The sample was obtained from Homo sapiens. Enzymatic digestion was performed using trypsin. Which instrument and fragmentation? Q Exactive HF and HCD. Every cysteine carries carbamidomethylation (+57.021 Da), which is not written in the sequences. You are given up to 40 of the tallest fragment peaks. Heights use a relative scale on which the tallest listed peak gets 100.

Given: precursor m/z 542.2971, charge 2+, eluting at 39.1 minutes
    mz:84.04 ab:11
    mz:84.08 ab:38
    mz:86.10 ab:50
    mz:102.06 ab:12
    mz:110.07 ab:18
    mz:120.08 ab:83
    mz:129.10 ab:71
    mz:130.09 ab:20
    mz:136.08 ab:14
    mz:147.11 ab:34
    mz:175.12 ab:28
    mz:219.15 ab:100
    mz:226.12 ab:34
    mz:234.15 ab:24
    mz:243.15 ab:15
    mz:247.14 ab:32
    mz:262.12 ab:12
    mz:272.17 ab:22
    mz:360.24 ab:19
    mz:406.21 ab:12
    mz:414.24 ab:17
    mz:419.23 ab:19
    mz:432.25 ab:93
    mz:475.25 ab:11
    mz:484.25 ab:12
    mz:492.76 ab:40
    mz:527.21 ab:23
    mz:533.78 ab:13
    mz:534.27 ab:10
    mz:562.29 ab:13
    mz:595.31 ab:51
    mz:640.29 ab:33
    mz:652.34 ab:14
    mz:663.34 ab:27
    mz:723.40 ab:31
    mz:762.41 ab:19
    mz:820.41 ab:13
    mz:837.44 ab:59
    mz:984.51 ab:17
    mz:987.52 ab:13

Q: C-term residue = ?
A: Lysine (K).

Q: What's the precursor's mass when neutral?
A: Evaluating 2 × (m/z − 1.00728) gives 1082.580 Da.

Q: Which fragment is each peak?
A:
* 84.08 = K-NH3 immonium
* 120.08 = F immonium
* 129.10 = y1-H2O
* 130.09 = y1-NH3
* 136.08 = Y immonium
* 147.11 = y1
* 219.15 = a2
* 234.15 = y2
* 243.15 = internal NK
* 247.14 = b2
* 262.12 = internal FN
* 406.21 = internal NKY
* 414.24 = y4-H2O
* 419.23 = y7++
* 432.25 = y4
* 484.25 = y8-NH3++
* 492.76 = y8++
* 533.78 = prec-NH3++
* 595.31 = y5
* 652.34 = b5
* 723.40 = y6
* 820.41 = y7-NH3
* 837.44 = y7
* 984.51 = y8

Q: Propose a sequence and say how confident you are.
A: VFNKYPTSK
Assignment confidence: 0.99

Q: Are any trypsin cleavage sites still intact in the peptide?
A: 1, C-terminal to K4.

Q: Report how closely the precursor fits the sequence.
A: The calculated m/z is 542.2953, so the error is +3.3 ppm.

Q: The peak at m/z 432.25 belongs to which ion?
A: m/z 432.25 is identified as y4, representing the last 4 residues (PTSK), charge 1+.